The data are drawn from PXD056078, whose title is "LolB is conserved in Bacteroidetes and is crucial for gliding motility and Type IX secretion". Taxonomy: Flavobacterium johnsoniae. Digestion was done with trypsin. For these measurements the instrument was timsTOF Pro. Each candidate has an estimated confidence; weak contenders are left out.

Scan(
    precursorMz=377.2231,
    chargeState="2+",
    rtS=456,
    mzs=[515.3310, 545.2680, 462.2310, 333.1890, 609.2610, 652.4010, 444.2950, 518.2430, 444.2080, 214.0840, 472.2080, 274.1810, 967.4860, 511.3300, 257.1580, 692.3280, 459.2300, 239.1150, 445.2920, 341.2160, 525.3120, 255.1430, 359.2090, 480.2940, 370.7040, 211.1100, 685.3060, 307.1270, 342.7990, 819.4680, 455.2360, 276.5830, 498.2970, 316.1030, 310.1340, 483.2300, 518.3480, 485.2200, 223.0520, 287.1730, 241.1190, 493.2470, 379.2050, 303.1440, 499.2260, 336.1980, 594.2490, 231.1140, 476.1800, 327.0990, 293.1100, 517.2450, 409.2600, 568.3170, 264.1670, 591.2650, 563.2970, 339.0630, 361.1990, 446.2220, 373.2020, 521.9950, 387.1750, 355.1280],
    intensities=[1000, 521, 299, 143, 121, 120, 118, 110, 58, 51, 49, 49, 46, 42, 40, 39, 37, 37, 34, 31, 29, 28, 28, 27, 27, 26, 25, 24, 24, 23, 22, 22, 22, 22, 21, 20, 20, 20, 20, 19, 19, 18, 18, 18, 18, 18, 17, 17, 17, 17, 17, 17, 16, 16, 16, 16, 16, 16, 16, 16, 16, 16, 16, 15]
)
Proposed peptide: THAGIVR 80%; anything else 20%
Precursor neutral mass: 752.432 Da
Fragment annotation:
515.3310  y5
652.4010  y6
444.2950  y4
257.1580  y2-NH3
239.1150  b2
341.2160  int(AGIV)
498.2970  y5-NH3